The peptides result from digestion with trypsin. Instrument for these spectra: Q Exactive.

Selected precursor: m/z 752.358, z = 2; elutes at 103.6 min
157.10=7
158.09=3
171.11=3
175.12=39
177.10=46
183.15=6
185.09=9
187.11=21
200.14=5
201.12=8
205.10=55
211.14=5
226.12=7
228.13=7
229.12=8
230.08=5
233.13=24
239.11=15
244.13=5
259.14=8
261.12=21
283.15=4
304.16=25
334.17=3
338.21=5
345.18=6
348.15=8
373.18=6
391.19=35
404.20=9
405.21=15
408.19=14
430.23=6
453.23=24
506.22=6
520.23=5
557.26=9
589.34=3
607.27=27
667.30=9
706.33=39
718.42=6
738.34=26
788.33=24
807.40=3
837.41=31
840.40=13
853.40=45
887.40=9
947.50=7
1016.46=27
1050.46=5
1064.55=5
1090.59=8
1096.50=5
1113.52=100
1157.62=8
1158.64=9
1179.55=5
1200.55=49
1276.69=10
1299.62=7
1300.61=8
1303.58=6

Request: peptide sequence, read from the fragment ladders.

The neutral mass of the precursor (m/z 752.358, 2+) is 1502.701 Da.

We read the y series from the C-terminus, starting from water plus a proton (19.018):
y1 175.12: +156.10 = R
y(n) 506.22: +331.10 = a gap, not read here
y(n) 607.27: +101.05 = T
y(n) 706.33: +99.06 = V
y(n) 853.40: +147.07 = F
y(n) 1016.46: +163.06 = Y
y(n) 1200.55: +184.09 = a gap consistent with P + S
y(n) 1299.62: +99.07 = V
Between the last y ion and the whole peptide (MH+): 204.09 = a gap consistent with F + G

Beginning at a proton (1.007), read the b ions from the N-terminus:
b2 205.10: +204.09 = a gap consistent with F + G
b3 304.16: +99.06 = V
b4 391.19: +87.03 = S
b(n) 1113.52: +722.33 = a gap, not read here
Final b -> MH+ less water: 372.18 = perhaps W + W

From b 391.19, y 1016.46 and the neutral mass: 97.07 = P
From b 1113.52, y 506.22 and the neutral mass: 115.02 = D
From b 1113.52, y 175.12 and the neutral mass: 216.08 = a gap consistent with D + T, or E + S

These singly charged ions give only part of the sequence: <gap 204.09>VSPYFVTD<gap 216.08>R.

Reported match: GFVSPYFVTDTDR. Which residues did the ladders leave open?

The gap of 204.09 is GF, calculated 204.090.
The gap of 216.08 is TD, calculated 216.075.
Peptide mass: 1502.704 Da (calculated).

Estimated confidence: very strong, 99%
Fragment assignments: 157.10 [internal-SP-CO], 158.09 [y1-NH3], 175.12 [y1], 177.10 [a2], 185.09 [internal-SP], 187.11 [internal-VS], 201.12 [internal-VT], 205.10 [b2], 233.13 [internal-PY-CO], 261.12 [internal-PY], 304.16 [b3], 334.17 [internal-FVS], 348.15 [internal-SPY], 373.18 [b4-H2O], 391.19 [b4], 408.19 [internal-PYF], 506.22 [y4], 557.26 [y9++], 607.27 [y5], 706.33 [y6], 853.40 [y7], 1016.46 [y8], 1113.52 [b10], 1200.55 [y10], 1299.62 [y11], 1300.61 [y11 M+1]